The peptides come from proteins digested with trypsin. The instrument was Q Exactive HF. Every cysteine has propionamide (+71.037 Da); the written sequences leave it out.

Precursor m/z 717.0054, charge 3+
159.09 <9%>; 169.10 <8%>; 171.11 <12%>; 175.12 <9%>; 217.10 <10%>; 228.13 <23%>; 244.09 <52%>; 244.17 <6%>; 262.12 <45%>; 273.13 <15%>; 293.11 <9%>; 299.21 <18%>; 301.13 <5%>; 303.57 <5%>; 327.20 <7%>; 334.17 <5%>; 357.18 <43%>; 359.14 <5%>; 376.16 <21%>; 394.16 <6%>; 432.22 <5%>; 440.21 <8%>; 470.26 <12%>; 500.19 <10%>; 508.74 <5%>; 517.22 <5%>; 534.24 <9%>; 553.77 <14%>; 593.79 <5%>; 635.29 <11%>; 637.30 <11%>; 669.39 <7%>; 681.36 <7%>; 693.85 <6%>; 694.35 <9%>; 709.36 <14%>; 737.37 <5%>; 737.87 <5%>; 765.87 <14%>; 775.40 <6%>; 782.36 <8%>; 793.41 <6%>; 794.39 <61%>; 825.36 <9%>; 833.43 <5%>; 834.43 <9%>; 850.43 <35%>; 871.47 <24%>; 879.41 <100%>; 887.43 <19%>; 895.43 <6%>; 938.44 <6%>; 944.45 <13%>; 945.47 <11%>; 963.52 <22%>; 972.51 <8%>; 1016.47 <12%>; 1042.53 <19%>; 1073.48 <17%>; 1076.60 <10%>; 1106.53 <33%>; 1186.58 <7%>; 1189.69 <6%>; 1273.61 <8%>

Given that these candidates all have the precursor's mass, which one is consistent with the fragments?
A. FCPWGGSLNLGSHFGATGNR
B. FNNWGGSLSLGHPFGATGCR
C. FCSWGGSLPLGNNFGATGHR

It's B: FNNWGGSLSLGHPFGATGCR.

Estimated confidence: almost certain
Annotation:
159.09  imm. W
171.11  int LG
175.12  y1
262.12  b2
273.13  int NW-CO
301.13  int NW
359.14  b3-NH3
376.16  b3
440.21  y8(2+)
508.74  y9(2+)
593.79  y11(2+)
635.29  y6
637.30  y12(2+)
693.85  y13(2+)
694.35  y13(2+) M+1
737.37  y14(2+)
737.87  y14(2+) M+1
765.87  y15(2+)
782.36  y7
794.39  y16(2+)
879.41  y8
887.43  y17(2+)
944.45  y18(2+)
1016.47  y9
1073.48  y10
1186.58  y11
1273.61  y12